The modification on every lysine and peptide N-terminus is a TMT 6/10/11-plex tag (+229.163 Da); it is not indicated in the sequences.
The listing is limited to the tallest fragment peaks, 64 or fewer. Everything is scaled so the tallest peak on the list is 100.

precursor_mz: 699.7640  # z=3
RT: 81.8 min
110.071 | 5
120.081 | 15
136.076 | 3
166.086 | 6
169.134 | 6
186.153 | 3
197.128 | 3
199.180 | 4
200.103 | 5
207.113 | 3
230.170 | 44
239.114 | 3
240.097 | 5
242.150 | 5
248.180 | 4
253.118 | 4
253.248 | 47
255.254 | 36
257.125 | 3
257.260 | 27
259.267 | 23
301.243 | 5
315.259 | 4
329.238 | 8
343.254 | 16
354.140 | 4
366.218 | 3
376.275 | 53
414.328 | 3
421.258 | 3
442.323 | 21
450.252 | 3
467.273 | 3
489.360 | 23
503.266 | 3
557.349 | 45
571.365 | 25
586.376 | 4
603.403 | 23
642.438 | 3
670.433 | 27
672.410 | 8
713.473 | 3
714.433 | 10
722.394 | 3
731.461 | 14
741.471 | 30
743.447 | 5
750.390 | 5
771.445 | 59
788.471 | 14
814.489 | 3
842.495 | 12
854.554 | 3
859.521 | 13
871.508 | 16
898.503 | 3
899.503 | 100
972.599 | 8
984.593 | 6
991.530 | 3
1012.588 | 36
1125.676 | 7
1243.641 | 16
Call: LVEEAQLIIQQNIK (near certain, 99%)
Mods: only the fixed ones | Formula: C89[13C]8H167N21[15N]2O27 | Monoisotopic mass: 2096.2611 Da | Share of listed intensity explained: 57% | Backbone bonds with an ion: 12 of 13 | Organism: Pisum sativum
Interpreted peaks:
y1: 376.275
y2: 489.360
y3: 603.403
y4: 731.461
y5: 859.521
y6: 972.599
b1: 343.254
b2: 442.323
b3: 571.365
b5: 771.445
b6: 899.503
b7: 1012.588
b8: 1125.676
y3-NH3: 586.376
y4-NH3: 714.433
y5-NH3: 842.495
a1: 315.259
a2: 414.328
a5: 743.447
a6: 871.508
a7: 984.593
int. AQ: 200.103
int. QL: 242.150
int. QQ: 257.125
cleaved tag: 230.170

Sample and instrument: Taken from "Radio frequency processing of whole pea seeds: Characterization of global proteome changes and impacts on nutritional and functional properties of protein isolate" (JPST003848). Biological source: Lathyrus oleraceus subsp. oleraceus. Sample conditions: material: seed protein isolate. Digestion: trypsin. Measured on Q Exactive.